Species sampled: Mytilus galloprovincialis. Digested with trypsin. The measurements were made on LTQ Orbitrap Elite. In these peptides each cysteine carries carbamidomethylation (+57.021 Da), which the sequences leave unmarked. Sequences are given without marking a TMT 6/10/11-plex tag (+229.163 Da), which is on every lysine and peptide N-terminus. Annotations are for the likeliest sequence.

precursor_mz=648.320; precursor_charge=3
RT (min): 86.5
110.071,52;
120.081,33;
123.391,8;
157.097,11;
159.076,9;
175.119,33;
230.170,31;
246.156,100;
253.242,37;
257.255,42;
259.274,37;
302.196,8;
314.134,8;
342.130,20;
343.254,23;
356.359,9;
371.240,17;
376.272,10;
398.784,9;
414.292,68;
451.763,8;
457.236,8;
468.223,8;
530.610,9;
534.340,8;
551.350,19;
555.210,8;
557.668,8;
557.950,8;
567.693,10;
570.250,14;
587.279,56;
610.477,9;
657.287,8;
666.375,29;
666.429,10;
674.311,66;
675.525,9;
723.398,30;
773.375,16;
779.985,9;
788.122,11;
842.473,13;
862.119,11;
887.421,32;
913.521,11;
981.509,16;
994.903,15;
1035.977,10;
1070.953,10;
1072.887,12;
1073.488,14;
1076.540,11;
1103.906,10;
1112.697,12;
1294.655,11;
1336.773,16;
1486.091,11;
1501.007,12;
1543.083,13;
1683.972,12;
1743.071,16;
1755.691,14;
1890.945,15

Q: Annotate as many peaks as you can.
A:
175.12,y1
246.16,y2
587.28,y5
674.31,y6
773.38,y7
887.42,y8
1073.49,y10
343.25,b1
414.29,b2
551.35,b3
666.38,b4
723.40,b5
570.25,y5-NH3
657.29,y6-NH3
314.13,internal SPE
342.13,internal PED
110.07,Imm-H
120.08,Imm-F
230.17,intact tag

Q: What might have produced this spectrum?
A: IAHDGFGENVSPEDAR, probability 0.99

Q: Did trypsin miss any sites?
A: Count: 0.